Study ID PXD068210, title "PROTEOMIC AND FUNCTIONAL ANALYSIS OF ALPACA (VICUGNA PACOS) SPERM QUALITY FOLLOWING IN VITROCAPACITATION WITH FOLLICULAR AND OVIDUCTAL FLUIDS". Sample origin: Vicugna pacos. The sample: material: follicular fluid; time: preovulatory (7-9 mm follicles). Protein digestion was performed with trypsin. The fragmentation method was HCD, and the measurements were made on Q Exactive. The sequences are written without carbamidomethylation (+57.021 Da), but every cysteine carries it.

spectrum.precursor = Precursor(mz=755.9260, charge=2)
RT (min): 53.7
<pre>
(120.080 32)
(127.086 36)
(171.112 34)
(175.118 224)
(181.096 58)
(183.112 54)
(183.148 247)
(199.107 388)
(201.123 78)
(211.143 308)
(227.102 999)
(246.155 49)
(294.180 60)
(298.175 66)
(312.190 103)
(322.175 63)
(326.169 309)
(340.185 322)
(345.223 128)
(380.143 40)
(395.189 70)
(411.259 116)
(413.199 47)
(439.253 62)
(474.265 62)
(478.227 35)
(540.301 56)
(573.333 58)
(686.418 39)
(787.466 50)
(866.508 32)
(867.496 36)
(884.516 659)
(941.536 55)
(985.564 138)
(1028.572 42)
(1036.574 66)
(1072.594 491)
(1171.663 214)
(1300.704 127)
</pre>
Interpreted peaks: 175.118 y1+, 246.155 y2+, 345.223 y3+, 474.265 y4+, 573.333 y5+, 686.418 y6+, 787.466 y7+, 884.516 y8+, 985.564 y9+, 1072.594 y10+, 1171.663 y11+, 1300.704 y12+, 211.143 b2+, 340.185 b3+, 439.253 b4+, 866.508 y8-H2O+, 867.496 y8-NH3+, 322.175 b3-H2O+, 183.148 a2+, 312.190 a3+, 411.259 a4+, 171.112 int VA, 181.096 int TP-H2O, 199.107 int TP, 227.102 int PQ(+0.98), 326.169 int PQ(+0.98)V, 413.199 int PQ(+0.98)VS, 540.301 int PTLVE
Likeliest peptide: LPQ(+0.98)VSTPTLVEVAR, probability 99%
PTMs: deamidation on Q3; Elemental formula: C67H115N17O22; Monoisotopic mass: 1509.8403 Da; Matched intensity: 90%; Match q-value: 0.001; Protein match: Albumin (ALB, A0A6I9IHM8); Protein positions: 438-451; Protein's organism: Vicugna pacos; Precursor neutral mass: 1509.837 Da; Residues whose order the peaks leave open: L1-P2